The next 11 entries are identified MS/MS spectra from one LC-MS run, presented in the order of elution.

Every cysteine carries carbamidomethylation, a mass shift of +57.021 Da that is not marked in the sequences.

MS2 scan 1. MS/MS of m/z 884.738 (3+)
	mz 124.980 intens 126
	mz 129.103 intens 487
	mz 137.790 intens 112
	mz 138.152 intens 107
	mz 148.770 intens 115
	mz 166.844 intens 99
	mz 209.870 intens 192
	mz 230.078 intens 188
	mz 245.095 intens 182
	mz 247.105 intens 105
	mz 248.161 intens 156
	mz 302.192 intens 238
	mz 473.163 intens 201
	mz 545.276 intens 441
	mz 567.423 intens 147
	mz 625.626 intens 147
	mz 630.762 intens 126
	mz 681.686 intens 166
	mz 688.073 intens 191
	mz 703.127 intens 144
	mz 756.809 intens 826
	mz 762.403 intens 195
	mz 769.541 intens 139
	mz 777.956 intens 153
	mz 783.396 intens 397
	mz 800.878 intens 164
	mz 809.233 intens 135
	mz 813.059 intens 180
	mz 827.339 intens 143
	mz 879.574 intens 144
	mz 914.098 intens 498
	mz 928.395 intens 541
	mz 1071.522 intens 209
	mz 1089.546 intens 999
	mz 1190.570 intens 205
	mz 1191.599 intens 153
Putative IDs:
#1 NDQDKPTEPM[+15.9949]STTTPTEGAKEETK as its M+1 isotope (highly likely)
Elemental formula: C107H175N29O47S
Monoisotopic mass: 2650.1916 Da
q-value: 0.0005
From protein: Uncharacterized protein (PTTT1_LOCUS3640, A0A8J9X0G5)
Organism: Phaeodactylum tricornutum
Precursor neutral mass: 2651.192 Da (M+1 peak)
Fragment assignments:
| m/z | ion |
|---|---|
| 129.103 | y1-18 |
| 230.078 | b2 |
| 248.161 | y2 |
| 473.163 | b4 |
| 545.276 | y10(2+) |
| 762.403 | y7 |
| 928.395 | b8 |
| 1089.546 | y10 |

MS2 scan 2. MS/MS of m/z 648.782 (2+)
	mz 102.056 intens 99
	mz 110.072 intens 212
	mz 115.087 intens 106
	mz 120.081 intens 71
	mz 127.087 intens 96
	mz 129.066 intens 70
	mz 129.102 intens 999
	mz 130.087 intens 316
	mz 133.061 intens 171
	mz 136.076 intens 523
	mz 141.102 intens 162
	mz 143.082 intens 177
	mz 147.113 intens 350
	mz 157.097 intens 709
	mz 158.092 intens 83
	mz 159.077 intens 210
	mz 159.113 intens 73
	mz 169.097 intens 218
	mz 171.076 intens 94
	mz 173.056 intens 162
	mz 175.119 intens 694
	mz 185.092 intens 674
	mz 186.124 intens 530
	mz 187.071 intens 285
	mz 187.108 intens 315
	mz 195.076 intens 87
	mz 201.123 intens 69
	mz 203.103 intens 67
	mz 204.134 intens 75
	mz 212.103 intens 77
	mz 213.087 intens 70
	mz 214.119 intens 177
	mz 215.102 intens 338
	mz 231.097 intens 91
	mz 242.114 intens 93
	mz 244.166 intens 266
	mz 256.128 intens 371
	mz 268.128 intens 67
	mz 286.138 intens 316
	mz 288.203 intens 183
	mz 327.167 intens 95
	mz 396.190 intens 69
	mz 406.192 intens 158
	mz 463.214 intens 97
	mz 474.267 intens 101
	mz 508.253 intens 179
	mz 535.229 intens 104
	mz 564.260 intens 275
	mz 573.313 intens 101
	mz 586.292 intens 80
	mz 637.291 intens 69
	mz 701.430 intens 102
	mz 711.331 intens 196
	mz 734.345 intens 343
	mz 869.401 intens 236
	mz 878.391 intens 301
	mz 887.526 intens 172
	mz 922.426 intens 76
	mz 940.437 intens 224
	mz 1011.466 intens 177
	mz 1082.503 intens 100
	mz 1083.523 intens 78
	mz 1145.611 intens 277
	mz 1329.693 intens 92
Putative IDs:
#1 GETEGSPEFADR as its M+2 isotope (almost certain)
Elemental formula: C53H79N15O23
Monoisotopic mass: 1293.5473 Da
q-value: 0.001
From protein: Glycosyl transferase CAP10 domain-containing protein (PHATRDRAFT_44629, B7FUQ9)
Organism: Phaeodactylum tricornutum
Precursor neutral mass: 1295.549 Da (M+2 peak)
Fragment assignments:
| m/z | ion |
|---|---|
| 102.056 | imm(E) |
| 120.081 | imm(F) |
| 158.092 | y1-17 |
| 159.077 | a2 |
| 175.119 | y1 |
| 187.071 | b2 |
| 508.253 | y4 |
| 637.291 | y5 |
| 734.345 | y6 |
| 878.391 | y8 |

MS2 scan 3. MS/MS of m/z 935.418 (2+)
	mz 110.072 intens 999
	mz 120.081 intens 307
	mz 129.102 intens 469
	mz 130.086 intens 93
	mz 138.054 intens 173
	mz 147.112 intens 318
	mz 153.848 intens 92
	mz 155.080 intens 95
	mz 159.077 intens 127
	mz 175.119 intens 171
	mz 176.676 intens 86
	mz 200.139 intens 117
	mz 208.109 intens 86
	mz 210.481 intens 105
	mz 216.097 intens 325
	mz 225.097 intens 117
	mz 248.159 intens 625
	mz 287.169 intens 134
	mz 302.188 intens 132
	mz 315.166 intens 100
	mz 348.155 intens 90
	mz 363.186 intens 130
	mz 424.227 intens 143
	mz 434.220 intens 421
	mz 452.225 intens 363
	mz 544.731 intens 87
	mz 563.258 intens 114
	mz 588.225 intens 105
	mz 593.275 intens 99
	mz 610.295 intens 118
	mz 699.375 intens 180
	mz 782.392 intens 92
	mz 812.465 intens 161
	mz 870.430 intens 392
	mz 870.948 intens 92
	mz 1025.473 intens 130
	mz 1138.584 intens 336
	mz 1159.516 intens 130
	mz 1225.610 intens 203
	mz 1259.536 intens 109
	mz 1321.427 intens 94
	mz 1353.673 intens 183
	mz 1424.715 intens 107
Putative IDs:
#1 SAGVHSAAYDEAFEADTK as its M+1 isotope (almost certain)
Elemental formula: C80H117N21O31
Monoisotopic mass: 1867.8224 Da
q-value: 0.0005
From protein: asparagine synthase (glutamine-hydrolyzing) (PTTT1_LOCUS26510, A0A8J9X5K3)
Organism: Phaeodactylum tricornutum
Precursor neutral mass: 1868.821 Da (M+1 peak)
Fragment assignments:
| m/z | ion |
|---|---|
| 110.072 | imm(H) |
| 120.081 | imm(F) |
| 129.102 | y1-18 |
| 130.086 | y1-17 |
| 147.112 | y1 |
| 159.077 | b2 |
| 216.097 | b3 |
| 225.097 | int HS |
| 248.159 | y2 |
| 287.169 | a4 |
| 315.166 | b4 |
| 348.155 | int EAF |
| 363.186 | y3 |
| 424.227 | a5 |
| 434.220 | y4 |
| 452.225 | b5 |
| 544.731 | b11(2+) |
| 563.258 | y5 |
| 610.295 | b7 |
| 1159.516 | b12 |
| 1259.536 | y11 |

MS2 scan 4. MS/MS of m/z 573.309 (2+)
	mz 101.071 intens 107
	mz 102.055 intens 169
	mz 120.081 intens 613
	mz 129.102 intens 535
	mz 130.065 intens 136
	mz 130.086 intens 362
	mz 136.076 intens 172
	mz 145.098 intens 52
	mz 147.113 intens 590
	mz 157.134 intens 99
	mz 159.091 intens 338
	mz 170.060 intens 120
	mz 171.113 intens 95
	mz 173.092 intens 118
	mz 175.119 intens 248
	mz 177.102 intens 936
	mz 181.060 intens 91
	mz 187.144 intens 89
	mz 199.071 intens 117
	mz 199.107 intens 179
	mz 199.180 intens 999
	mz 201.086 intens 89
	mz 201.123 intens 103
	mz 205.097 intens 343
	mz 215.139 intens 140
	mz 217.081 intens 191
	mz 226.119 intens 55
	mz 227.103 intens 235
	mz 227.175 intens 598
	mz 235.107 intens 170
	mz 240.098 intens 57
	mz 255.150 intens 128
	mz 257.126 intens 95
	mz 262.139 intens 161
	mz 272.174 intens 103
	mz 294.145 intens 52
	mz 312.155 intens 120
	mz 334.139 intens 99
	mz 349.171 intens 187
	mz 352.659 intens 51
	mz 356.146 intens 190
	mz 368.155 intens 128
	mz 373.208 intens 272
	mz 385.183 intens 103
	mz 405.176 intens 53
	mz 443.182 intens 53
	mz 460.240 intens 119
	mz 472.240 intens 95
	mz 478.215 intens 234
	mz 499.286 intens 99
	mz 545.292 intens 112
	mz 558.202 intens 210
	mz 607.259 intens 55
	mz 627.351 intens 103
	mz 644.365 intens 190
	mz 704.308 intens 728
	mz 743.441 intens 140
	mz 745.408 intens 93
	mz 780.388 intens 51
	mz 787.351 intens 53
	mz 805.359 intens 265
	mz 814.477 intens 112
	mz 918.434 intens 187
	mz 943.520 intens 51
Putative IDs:
#1 ILLTPEESDK as its M+1 isotope (almost certain)
Elemental formula: C50H85N11O19
Monoisotopic mass: 1143.6023 Da
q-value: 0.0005
From protein: Uncharacterized protein (PTTT1_LOCUS29220, A0A8J9SPE2)
Organism: Phaeodactylum tricornutum
Precursor neutral mass: 1144.603 Da (M+1 peak)
Fragment assignments:
| m/z | ion |
|---|---|
| 102.055 | imm(E) |
| 129.102 | y1-18 |
| 130.086 | y1-17 |
| 147.113 | y1 |
| 199.180 | a2 |
| 227.175 | b2 |
| 262.139 | y2 |
| 349.171 | y3 |
| 352.659 | y6(2+) |
| 356.146 | int PEE |
| 478.215 | y4 |
| 558.202 | int PEESD |
| 607.259 | y5 |
| 704.308 | y6 |
| 787.351 | y7-18 |
| 805.359 | y7 |
| 918.434 | y8 |

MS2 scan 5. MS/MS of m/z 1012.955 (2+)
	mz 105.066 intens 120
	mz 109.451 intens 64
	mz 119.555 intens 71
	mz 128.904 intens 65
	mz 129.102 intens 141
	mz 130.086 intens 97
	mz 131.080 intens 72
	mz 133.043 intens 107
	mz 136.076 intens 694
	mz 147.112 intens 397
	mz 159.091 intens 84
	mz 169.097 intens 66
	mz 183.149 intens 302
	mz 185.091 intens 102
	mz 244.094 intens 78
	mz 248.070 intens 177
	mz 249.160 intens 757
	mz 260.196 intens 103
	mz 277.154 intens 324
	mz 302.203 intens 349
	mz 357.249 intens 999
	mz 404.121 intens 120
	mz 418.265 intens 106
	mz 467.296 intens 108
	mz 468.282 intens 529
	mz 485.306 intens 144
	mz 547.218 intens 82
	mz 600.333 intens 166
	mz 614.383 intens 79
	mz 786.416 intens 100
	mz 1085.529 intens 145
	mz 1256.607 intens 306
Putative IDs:
#1 IYSCNEGNANNWDQPIK as its M+2 isotope (almost certain)
Elemental formula: C86H127N25O30S
Monoisotopic mass: 2021.8901 Da
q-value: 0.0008
From protein: fructose-bisphosphatase (PTTT1_LOCUS35814, A0A8J9X667)
Organism: Phaeodactylum tricornutum
Precursor neutral mass: 2023.895 Da (M+2 peak)
Fragment assignments:
| m/z | ion |
|---|---|
| 129.102 | y1-18 |
| 130.086 | y1-17 |
| 133.043 | imm(C(cam)) |
| 136.076 | imm(Y) |
| 147.112 | y1 |
| 159.091 | imm(W) |
| 244.094 | int NE |
| 248.070 | int SC |
| 249.160 | a2 |
| 260.196 | y2 |
| 277.154 | b2 |
| 357.249 | y3 |
| 404.121 | int CNE |
| 467.296 | y4-18 |
| 468.282 | y4-17 |
| 485.306 | y4 |
| 600.333 | y5 |
| 786.416 | y6 |
| 1085.529 | y9 |
| 1256.607 | y11 |

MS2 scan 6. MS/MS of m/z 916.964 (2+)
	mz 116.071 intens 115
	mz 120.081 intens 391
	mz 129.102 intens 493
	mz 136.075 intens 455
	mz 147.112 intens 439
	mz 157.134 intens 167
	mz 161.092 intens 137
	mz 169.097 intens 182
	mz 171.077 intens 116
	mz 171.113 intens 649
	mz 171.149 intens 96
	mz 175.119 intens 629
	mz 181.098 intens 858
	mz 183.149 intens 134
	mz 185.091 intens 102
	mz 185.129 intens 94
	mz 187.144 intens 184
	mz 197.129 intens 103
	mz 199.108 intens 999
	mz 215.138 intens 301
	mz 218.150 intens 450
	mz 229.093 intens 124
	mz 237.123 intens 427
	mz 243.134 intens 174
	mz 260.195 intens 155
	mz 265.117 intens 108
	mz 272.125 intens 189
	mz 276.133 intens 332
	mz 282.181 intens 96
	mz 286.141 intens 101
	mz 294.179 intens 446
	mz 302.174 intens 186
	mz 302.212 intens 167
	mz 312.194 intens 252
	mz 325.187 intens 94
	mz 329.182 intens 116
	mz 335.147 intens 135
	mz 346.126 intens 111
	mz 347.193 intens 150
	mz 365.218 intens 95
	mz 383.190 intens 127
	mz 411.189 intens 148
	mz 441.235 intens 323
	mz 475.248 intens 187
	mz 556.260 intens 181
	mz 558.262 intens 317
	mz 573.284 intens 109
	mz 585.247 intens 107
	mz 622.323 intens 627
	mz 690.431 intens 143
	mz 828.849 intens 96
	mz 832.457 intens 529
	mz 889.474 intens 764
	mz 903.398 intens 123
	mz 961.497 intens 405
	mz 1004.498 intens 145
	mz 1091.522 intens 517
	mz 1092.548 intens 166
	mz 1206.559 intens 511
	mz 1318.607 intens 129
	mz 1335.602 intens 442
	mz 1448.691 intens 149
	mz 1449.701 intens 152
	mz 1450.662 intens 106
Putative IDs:
#1 LAPTLEDSDGPIFQEAK as its M+2 isotope (almost certain)
Elemental formula: C81H127N19O29
Monoisotopic mass: 1829.9047 Da
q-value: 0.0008
From protein: peptidylprolyl isomerase (PTTT1_LOCUS7101, A0A8J9T6F8)
Organism: Phaeodactylum tricornutum
Precursor neutral mass: 1831.913 Da (M+2 peak)
Fragment assignments:
| m/z | ion |
|---|---|
| 120.081 | imm(F) |
| 129.102 | y1-18 |
| 147.112 | y1 |
| 157.134 | a2 |
| 185.129 | b2 |
| 218.150 | y2 |
| 282.181 | b3 |
| 294.179 | int PTL-18 |
| 312.194 | int PTL |
| 329.182 | y3-18 |
| 347.193 | y3 |
| 365.218 | b4-18 |
| 383.190 | int DGPI |
| 441.235 | int PTLE |
| 475.248 | y4 |
| 556.260 | int PTLED |
| 622.323 | y5 |
| 832.457 | y7 |
| 889.474 | y8 |
| 1004.498 | y9 |
| 1091.522 | y10 |
| 1206.559 | y11 |
| 1335.602 | y12 |
| 1448.691 | y13 |
| 1449.701 | y13 13C |

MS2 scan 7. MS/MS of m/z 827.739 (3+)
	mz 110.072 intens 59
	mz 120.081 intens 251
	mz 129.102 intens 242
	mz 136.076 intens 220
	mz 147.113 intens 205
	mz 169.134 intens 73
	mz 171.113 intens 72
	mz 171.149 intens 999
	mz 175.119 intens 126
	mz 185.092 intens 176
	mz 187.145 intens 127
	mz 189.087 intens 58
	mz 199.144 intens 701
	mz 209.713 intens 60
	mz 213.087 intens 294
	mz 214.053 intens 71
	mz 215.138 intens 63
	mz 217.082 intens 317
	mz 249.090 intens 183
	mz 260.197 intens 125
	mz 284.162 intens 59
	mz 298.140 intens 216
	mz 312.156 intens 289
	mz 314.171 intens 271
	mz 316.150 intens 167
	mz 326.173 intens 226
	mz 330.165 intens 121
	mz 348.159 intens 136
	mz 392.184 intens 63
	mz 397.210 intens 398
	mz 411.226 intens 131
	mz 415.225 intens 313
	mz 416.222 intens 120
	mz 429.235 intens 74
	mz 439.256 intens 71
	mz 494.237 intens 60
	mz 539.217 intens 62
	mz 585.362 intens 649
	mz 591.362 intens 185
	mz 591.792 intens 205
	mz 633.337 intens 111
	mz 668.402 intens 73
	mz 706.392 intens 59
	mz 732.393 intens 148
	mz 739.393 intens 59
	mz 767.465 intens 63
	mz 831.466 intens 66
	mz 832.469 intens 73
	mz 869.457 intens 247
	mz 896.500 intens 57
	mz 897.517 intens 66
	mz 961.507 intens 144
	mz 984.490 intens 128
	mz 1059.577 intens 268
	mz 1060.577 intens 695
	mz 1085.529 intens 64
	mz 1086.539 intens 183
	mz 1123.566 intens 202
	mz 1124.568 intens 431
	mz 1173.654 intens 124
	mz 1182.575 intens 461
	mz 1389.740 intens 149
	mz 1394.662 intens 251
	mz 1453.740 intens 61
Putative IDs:
#1 TM[+15.9949]VKPSTEPVPDPTDYDVLFGR as its M+1 isotope (almost certain)
Elemental formula: C110H170N26O37S
Monoisotopic mass: 2479.1941 Da
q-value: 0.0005
From protein: DUF6824 domain-containing protein (PTTT1_LOCUS39682, A0A8J9TA19)
Organism: Phaeodactylum tricornutum
Precursor neutral mass: 2480.195 Da (M+1 peak)
Fragment assignments:
| m/z | ion |
|---|---|
| 120.081 | imm(F) |
| 136.076 | imm(Y) |
| 175.119 | y1 |
| 185.092 | b2-64 |
| 249.090 | b2 |
| 284.162 | b3-64 |
| 312.156 | int VPD |
| 326.173 | int EPV |
| 348.159 | b3 |
| 494.237 | b9(2+) |
| 591.362 | y5 |
| 591.792 | y10(2+) |
| 706.392 | y6 |
| 869.457 | y7 |
| 984.490 | y8 |
| 1085.529 | y9 |
| 1086.539 | b10 |
| 1182.575 | y10 |
| 1394.662 | y12 |

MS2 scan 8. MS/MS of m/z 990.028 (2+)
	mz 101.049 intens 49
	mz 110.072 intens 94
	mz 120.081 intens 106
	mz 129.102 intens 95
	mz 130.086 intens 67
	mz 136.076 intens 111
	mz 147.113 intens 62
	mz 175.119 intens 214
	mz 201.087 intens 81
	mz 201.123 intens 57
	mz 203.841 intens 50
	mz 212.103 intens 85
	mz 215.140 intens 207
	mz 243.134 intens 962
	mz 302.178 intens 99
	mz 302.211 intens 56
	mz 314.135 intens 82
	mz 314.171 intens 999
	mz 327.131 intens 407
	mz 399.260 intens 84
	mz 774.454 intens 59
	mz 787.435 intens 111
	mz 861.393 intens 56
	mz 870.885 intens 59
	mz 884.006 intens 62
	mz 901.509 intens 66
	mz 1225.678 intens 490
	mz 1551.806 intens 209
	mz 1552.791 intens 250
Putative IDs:
#1 IEALPNDPDLLTSLTTHK as its M+1 isotope (highly likely)
Elemental formula: C87H144N22O30
Monoisotopic mass: 1977.0419 Da
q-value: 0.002
From protein: Uncharacterized protein (PTTT1_LOCUS2412, A0A8J9RY79)
Organism: Phaeodactylum tricornutum
Precursor neutral mass: 1978.041 Da (M+1 peak)
Fragment assignments:
| m/z | ion |
|---|---|
| 110.072 | imm(H) |
| 129.102 | y1-18 |
| 130.086 | y1-17 |
| 147.113 | y1 |
| 201.087 | int EA |
| 201.123 | int SL |
| 212.103 | int PN |
| 215.140 | a2 |
| 243.134 | b2 |
| 314.171 | b3 |
| 327.131 | int PND |
| 787.435 | y7 |
| 1225.678 | y11 |
| 1551.806 | y14 |

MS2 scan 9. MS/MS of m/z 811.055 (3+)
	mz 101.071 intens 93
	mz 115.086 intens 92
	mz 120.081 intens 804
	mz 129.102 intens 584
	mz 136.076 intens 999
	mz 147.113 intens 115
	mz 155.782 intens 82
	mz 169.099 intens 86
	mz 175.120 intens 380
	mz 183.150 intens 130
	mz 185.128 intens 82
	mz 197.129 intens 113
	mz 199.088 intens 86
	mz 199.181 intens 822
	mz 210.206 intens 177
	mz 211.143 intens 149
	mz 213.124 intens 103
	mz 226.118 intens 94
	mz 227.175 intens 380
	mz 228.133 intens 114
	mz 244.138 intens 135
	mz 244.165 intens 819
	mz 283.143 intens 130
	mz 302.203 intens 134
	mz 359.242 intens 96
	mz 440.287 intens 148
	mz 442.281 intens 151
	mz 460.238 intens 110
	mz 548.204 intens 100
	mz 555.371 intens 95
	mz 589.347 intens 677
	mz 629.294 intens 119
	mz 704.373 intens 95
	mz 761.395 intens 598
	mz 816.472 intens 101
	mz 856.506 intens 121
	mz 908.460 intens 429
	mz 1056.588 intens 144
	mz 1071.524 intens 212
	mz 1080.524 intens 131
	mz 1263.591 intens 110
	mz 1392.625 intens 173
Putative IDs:
#1 TTKEPM[+15.9949]EIEN[+0.9840]GIYFGDFPAVR (highly likely)
Elemental formula: C109H163N25O36S
Monoisotopic mass: 2430.1413 Da
From protein: Plastid lipid-associated protein/fibrillin conserved domain-containing protein (PTTT1_LOCUS33885, A0A8J9X5W4)
Organism: Phaeodactylum tricornutum
Precursor neutral mass: 2430.143 Da
Fragment assignments:
| m/z | ion |
|---|---|
| 120.081 | imm(F) |
| 136.076 | imm(Y) |
| 169.099 | int PA |
| 175.120 | y1 |
| 442.281 | y4 |
| 460.238 | b4 |
| 589.347 | y5 |
| 704.373 | y6 |
| 761.395 | y7 |
| 908.460 | y8 |
| 1071.524 | y9 |

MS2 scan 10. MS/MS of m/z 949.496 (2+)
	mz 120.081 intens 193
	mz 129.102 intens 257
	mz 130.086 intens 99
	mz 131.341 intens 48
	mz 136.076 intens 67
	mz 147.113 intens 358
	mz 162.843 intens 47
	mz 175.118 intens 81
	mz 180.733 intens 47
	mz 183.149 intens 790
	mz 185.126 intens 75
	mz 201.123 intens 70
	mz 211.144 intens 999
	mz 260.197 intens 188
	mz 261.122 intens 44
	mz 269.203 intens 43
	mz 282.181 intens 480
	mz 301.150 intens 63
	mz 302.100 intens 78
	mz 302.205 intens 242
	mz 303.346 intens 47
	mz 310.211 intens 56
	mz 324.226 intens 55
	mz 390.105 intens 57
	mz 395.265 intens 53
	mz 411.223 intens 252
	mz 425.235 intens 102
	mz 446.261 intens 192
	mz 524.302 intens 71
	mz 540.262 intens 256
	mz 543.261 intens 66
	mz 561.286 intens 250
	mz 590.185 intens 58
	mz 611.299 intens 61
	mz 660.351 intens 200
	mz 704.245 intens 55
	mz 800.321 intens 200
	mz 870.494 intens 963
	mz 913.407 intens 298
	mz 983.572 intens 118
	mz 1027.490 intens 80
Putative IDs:
#1 IPLAECNDIPLVDDALK as its M+2 isotope (almost certain)
Elemental formula: C83H138N20O28S
Monoisotopic mass: 1894.9710 Da
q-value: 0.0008
From protein: Elongation factor G, mitochondrial (PHATRDRAFT_11189, B7FVU7)
Organism: Phaeodactylum tricornutum
Precursor neutral mass: 1896.977 Da (M+2 peak)
Fragment assignments:
| m/z | ion |
|---|---|
| 129.102 | y1-18 |
| 130.086 | y1-17 |
| 147.113 | y1 |
| 183.149 | a2 |
| 185.126 | int LA |
| 211.144 | b2 |
| 260.197 | y2 |
| 282.181 | int PLA |
| 302.100 | int DDA |
| 310.211 | int PLV |
| 324.226 | b3 |
| 390.105 | int CND |
| 395.265 | b4 |
| 411.223 | int PLAE |
| 425.235 | int PLVD |
| 446.261 | y4 |
| 524.302 | b5 |
| 540.262 | int PLVDD |
| 561.286 | y5 |
| 611.299 | int PLVDDA |
| 660.351 | y6 |
| 870.494 | y8 |
| 913.407 | b8 |
| 983.572 | y9 |

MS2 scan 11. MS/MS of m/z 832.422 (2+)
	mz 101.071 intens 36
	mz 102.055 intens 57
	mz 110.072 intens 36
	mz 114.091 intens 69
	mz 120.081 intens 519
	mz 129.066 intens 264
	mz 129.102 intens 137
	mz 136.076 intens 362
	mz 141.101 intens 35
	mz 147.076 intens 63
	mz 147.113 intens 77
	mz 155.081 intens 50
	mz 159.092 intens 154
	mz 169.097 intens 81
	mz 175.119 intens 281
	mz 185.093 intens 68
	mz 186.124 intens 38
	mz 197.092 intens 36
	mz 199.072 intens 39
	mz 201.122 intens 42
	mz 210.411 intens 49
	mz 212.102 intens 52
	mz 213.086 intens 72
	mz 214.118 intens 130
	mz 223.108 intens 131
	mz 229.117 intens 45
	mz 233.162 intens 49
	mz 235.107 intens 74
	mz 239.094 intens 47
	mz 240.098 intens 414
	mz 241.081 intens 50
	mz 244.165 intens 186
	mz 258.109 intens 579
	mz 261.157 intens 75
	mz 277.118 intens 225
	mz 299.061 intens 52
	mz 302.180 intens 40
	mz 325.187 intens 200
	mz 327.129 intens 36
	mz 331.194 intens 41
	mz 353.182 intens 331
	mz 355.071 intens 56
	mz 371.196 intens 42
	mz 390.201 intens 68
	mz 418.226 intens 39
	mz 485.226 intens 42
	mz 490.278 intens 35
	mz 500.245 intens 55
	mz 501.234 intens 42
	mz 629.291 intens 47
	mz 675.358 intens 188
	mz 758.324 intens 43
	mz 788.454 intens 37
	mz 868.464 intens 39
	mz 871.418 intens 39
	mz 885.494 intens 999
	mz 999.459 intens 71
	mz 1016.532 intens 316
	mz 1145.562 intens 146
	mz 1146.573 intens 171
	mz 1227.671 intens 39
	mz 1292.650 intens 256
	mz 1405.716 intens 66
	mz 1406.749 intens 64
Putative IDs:
#1 EQIFEMPIGGAAIMR as its M+1 isotope (almost certain)
Elemental formula: C73H119N19O21S2
Monoisotopic mass: 1661.8269 Da
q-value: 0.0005
From protein: Photosystem I reaction center subunit II (psaD, A0A6B9XSC4)
Organism: Phaeodactylum tricornutum
Precursor neutral mass: 1662.829 Da (M+1 peak)
Fragment assignments:
| m/z | ion |
|---|---|
| 101.071 | imm(Q) |
| 102.055 | a1 |
| 120.081 | imm(F) |
| 129.066 | int GA |
| 175.119 | y1 |
| 233.162 | int IF-28 |
| 240.098 | b2-18 |
| 241.081 | b2-17 |
| 258.109 | b2 |
| 261.157 | int IF |
| 277.118 | int FE |
| 325.187 | int PIGG |
| 353.182 | b3-18 |
| 371.196 | b3 |
| 390.201 | int IFE |
| 490.278 | y4 |
| 500.245 | b4-18 |
| 501.234 | b4-17 |
| 629.291 | b5-18 |
| 675.358 | y7 |
| 788.454 | y8 |
| 868.464 | y9-17 |
| 885.494 | y9 |
| 1016.532 | y10 |
| 1145.562 | y11 |
| 1146.573 | y11 13C |
| 1292.650 | y12 |
| 1405.716 | y13 |

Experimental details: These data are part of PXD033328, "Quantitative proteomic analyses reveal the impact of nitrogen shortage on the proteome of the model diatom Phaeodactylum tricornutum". In terms of species, the sample is from Phaeodactylum tricornutum. Experimental condition: strain: Pt1 CCMP2561; material: cells; time: 7 days. Cleavage enzyme: trypsin. The spectra come from Q Exactive HF, and fragmentation was by HCD.